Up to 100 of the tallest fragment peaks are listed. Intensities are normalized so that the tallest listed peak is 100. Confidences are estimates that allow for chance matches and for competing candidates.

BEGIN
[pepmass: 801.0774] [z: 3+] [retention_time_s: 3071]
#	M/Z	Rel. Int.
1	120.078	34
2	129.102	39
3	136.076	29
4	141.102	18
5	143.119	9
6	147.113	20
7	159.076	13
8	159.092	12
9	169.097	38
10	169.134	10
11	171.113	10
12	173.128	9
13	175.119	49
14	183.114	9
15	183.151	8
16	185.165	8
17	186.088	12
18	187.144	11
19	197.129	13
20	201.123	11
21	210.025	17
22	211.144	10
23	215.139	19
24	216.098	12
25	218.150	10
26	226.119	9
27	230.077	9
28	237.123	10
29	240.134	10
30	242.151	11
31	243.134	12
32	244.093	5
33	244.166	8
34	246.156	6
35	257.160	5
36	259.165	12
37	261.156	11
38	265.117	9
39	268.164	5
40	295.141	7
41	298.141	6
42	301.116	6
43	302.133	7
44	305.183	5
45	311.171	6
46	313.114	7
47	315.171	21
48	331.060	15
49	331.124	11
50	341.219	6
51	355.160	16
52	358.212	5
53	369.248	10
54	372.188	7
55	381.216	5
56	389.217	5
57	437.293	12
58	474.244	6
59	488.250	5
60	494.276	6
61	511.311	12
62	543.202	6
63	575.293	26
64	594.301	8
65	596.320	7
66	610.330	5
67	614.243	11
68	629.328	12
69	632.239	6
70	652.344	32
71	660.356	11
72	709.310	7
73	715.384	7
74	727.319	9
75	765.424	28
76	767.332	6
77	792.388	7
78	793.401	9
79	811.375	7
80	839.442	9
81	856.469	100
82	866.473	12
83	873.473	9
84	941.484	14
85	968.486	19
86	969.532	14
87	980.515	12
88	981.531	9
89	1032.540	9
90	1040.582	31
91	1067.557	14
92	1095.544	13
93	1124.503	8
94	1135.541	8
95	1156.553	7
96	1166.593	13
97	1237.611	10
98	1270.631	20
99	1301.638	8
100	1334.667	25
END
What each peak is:
136.08 → Y immonium
175.12 → y1
183.15 → a2
211.14 → b2
240.13 → internal PAA
268.16 → internal VPA
301.12 → internal ADN
311.17 → internal NVP
313.11 → internal DNT-H2O
331.12 → internal DNT
355.16 → internal PAAD
494.28 → y3
652.34 → y5
765.42 → y6
866.47 → y7
968.49 → b11
980.52 → y8
1032.54 → b22 2+
1067.56 → b12
1095.54 → y9
1135.54 → y23-H2O 2+
1166.59 → y10
1237.61 → y11
1334.67 → y12
Candidate sequences: {"LPNTLSGGGGNVPAADNTLGTK(fo)YR": 0.90}
Modifications: formylation on K22; Elemental formula: C102H165N31O36; Error: +2.9 ppm; Explained intensity: 27%; Cleavages seen: 13 of 23; Source protein: IPTL-CTERM protein sorting domain-containing protein (MELA_00855, A0A564ZIL9); Position in protein: 150-173; Taxon: Candidatus Methylomirabilis; Observed mass: 2400.210 Da; Order taken from the database: L1-P2, N3-N11, G20-T21

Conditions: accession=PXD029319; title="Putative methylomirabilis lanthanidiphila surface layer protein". The biological source of the sample is Candidatus Methylomirabilis lanthanidiphila. Sample conditions: material: enriched S-layer patches from bioreactor enrichment culture; medium: nitrite mineral medium with methane; extract: S-layer enrichment (SDS boiling, ultracentrifugation). Protease used: trypsin. Acquired on Q Exactive.